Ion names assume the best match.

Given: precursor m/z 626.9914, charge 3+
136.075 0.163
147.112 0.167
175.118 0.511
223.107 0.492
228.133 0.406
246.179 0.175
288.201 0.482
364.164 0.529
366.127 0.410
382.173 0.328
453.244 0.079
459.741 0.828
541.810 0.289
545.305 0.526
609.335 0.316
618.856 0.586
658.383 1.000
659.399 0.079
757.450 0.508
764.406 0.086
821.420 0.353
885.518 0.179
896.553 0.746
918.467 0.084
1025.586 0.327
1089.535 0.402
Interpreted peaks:
mz,ion
175.12,y1 +R
288.20,y2 +I
764.41,y7
821.42,y8 +G
918.47,y9 +P
459.74,y9^2
1089.54,y12 +GGG
366.13,b3 +SYD
223.11,a2
228.13,internal IGG
136.08,imm. Y
Rank 1: SYDVVIIGGGPGGYNAAIR (strong)
Modified residues: none; Theoretical neutral mass: 1877.9636 Da; Backbone bonds with an ion: 7 of 18; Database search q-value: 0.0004; Precursor neutral mass: 1877.952 Da; Order taken from the database: S1-D3, V4-I7, G13-A17

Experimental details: Sample: Pseudomonas putida KT2440. Sample details: strain: PaW85 (KT2440 isogenic); material: whole cells; genotype: rluA deletion; medium: M9 glucose + casamino acids; time: mid-log phase. Digestion enzyme: trypsin. What were the spectra measured on? LTQ Orbitrap XL.